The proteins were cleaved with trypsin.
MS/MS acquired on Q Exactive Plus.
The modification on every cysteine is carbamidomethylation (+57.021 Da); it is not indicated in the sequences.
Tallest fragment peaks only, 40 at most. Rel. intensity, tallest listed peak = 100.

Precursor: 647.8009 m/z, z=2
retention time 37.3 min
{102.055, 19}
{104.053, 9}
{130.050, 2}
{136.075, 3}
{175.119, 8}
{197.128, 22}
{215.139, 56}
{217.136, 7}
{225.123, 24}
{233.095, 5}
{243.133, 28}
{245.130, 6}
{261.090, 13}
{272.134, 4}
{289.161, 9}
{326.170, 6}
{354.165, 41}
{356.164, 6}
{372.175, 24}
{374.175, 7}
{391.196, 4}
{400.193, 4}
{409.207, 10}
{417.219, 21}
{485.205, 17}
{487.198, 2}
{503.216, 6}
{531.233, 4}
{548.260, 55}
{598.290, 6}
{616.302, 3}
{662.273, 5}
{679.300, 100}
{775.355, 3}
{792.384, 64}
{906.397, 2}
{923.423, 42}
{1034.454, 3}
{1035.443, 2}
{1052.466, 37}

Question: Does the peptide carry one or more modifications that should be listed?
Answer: No, nothing to report.

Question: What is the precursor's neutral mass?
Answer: It is 1293.587 Da, since (m/z − 1.00728) × 2 gives that value.

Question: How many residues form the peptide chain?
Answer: A total of 10 residues.

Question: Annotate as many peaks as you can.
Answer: a1 = 102.055, imm. M = 104.053, y1 = 175.119, a2 = 215.139, int(ML-CO) = 217.136, b2-H2O = 225.123, int(EM-CO) = 233.095, b2 = 243.133, int(ML) = 245.130, int(EM) = 261.090, y2-NH3 = 272.134, y2 = 289.161, b3-H2O = 354.165, int(LEM-H2O) = 356.164, b3 = 372.175, int(LEM) = 374.175, y3-NH3 = 400.193, y3 = 417.219, b4-H2O = 485.205, b4 = 503.216, y4-NH3 = 531.233, y4 = 548.260, b5-H2O = 598.290, b5 = 616.302, y5-NH3 = 662.273, y5 = 679.300, y6-NH3 = 775.355, y6 = 792.384, y7-NH3 = 906.397, y7 = 923.423, y8-H2O = 1034.454, y8-NH3 = 1035.443, y8 = 1052.466

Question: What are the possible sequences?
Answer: ELEMLMMQNR
Probability correct: 0.99